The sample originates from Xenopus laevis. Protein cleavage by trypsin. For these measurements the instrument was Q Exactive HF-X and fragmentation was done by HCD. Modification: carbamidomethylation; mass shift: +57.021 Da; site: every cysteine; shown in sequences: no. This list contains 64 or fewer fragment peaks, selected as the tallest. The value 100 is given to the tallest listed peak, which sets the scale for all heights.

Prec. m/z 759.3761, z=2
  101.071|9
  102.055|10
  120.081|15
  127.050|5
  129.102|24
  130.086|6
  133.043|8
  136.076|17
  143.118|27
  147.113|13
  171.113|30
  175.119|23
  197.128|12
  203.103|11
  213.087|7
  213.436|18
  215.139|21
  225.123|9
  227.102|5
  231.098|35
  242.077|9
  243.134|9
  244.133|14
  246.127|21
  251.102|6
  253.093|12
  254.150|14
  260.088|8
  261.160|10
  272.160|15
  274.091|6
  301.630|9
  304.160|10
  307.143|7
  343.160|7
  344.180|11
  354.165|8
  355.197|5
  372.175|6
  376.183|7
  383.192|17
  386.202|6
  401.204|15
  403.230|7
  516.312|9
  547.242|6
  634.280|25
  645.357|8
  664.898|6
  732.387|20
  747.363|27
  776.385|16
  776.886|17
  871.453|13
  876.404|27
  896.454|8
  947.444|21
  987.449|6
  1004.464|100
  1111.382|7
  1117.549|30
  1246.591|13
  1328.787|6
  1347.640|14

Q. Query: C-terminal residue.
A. It is arginine (R).

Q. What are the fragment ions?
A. 175.119 = y1; 304.160 = y2; 547.242 = y4; 634.280 = y5; 747.363 = y6; 876.404 = y7; 947.444 = y8; 1004.464 = y9; 1117.549 = y10; 1246.591 = y11; 1347.640 = y12; 171.113 = b2; 272.160 = b3; 401.204 = b4; 254.150 = b3-H2O; 383.192 = b4-H2O; 143.118 = a2; 203.103 = internal-TE-CO; 213.087 = internal-TE-H2O; 215.139 = internal-EL-CO; 225.123 = internal-EL-H2O; 231.098 = internal-TE; 243.134 = internal-EL; 344.180 = internal-TEL; 102.055 = imm. E

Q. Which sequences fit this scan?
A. AVTELGAELSNEER
Estimated probability: 99%

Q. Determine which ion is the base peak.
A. The peak at m/z 1004.464 is assigned to y9, which represents the last 9 residues (GAELSNEER), charge 1+.